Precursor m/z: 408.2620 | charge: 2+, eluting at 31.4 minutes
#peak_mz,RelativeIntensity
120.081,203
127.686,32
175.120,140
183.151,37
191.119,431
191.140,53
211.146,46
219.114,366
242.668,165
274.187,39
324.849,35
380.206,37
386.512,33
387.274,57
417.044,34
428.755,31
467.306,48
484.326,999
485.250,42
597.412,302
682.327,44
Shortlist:
1. AFLPLVR [0.99]
Modifications: none; Chemical formula: C40H66N10O8; Error: +3.6 ppm; Cleavages seen: 5 of 6; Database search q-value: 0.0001; Stretches of unproven order: A1-F2
Identified fragments: 175.120 [y1]; 274.187 [y2]; 387.274 [y3]; 484.326 [y4]; 242.668 [y4^2]; 597.412 [y5]; 219.114 [b2]; 191.119 [a2]; 183.151 [int(LP-CO)]; 211.146 [int(LP)]; 120.081 [immonium F]

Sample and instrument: The material is from Desulfofundulus sp. TPOSR. The digestion used trypsin. Fragmentation: HCD; instrument: Orbitrap Exploris 480.